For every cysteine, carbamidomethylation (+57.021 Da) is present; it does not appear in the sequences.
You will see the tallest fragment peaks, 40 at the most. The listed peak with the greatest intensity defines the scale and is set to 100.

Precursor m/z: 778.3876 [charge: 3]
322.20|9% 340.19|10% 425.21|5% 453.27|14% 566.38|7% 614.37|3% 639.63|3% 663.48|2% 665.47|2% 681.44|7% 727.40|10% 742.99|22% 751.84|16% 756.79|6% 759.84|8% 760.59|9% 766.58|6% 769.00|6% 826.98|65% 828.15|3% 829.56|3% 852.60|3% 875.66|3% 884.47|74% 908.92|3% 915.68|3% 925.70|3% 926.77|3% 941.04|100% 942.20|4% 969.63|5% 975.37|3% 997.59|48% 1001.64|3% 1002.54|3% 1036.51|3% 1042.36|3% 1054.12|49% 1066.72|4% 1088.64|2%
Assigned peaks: b_3-18 at 322.20, b_3 at 340.19, b_4 at 453.27, b_5 at 566.38, b_6-18 at 663.48, b_6 at 681.44, b_7-18 at 760.59, y_14^2 at 826.98, y_15^2 at 884.47, y_16^2 at 941.04, y_17^2 at 997.59, b_18-18^2 at 1002.54, y_8 at 1036.51, y_18^2 at 1054.12
Best match: (+26)-ISLLLDPGSFVESDM(ox)FVEHR
Estimated confidence: 35%
Close rivals: none of these (65%)
Neutral mass: 2332.141 Da

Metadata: Species sampled: Homo sapiens. Experimental condition: strain: 293T; material: cell lysate; extract: streptavidin affinity purification. Cleaved with trypsin. Instrument = LTQ Orbitrap Velos. Expect fragment mass errors of up to 0.5 m/z.